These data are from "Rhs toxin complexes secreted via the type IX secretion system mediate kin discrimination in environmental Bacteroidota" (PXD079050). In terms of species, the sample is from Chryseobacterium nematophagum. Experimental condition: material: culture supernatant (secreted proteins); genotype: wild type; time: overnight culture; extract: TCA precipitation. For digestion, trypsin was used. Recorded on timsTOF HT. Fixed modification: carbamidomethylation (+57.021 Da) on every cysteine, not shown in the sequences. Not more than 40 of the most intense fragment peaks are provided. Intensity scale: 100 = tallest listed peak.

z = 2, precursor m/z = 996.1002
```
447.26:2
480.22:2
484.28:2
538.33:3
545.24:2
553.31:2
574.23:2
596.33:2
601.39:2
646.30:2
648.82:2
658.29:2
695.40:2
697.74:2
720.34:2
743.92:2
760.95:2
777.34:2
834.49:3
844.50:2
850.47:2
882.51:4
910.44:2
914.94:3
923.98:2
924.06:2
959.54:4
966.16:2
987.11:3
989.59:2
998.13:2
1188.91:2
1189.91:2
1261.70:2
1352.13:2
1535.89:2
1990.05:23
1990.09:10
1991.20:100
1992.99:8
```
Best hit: VKDIQHISILDLSGIVIK (confidence 60%) or anything else (confidence 40%)
Measured neutral mass: 1990.186 Da
What each peak is: 1991.20: parent, 882.51: y16^2, 987.11: parent-H2O^2, 834.49: b7, 1535.89: y14, 844.50: y8